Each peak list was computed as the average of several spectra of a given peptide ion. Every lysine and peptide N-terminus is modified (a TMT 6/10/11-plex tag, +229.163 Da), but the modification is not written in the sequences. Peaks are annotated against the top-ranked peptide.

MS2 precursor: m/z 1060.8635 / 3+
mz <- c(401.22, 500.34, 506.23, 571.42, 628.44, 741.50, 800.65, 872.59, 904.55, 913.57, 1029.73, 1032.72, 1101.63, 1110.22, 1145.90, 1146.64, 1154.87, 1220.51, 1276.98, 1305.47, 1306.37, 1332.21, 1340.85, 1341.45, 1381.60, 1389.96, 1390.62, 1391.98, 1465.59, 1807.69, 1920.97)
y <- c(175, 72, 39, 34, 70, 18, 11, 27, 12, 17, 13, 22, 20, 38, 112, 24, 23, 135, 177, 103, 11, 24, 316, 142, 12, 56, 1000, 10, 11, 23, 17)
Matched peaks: y3 401.22; y4 500.34; y5 571.42; y6 628.44; y7 741.50; y8 872.59; b2 506.23; b14 1920.97; b19++ 1220.51; b20++ 1276.98; b21++ 1305.47; b22++ 1340.85; b23++ 1390.62; b22-H2O++ 1332.21; b18-H2O++ or y11 1145.90
Best match: YIPSNTFSYYDQVLDTTAMLGAVPER - 0.90
Modifications: only the fixed ones; Molecular formula: C141[13C]4H219N32[15N]O45S; Monoisotopic mass: 3179.5688 Da; Bond coverage: 8 of 25

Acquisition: Organism of origin: Zea mays. MS2 fragmentation method: CID. Low-resolution MS/MS; allow 0.5 m/z on fragment masses.